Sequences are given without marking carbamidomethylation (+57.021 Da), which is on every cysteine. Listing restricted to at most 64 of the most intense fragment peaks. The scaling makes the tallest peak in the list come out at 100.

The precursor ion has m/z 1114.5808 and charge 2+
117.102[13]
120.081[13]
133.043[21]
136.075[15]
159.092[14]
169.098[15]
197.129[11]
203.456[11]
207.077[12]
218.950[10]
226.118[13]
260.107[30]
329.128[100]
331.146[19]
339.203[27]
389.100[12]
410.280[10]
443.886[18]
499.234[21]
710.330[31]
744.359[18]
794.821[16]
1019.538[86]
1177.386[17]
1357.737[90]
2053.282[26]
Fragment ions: 133.04 Imm-C(cam), 136.08 Imm-Y, 226.12 int PGA, 260.11 b2+, 329.13 int CPA, 331.15 int CLG, 339.20 int LPGA, 499.23 int PACLG, 710.33 y6+, 1019.54 y9+, 1357.74 y13+
Best match: VCPACLGLPGALPVIGDEYVK (confidence 60%)
Measured neutral mass: 2227.147 Da

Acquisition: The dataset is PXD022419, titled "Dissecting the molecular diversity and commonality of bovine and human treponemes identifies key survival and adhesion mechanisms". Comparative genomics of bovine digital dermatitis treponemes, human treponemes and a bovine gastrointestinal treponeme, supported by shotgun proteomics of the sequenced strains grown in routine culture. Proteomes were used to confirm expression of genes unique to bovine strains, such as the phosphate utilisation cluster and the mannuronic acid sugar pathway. Sample conditions: material: cell pellet. The digestion used trypsin. Mass spectrometer: Q Exactive.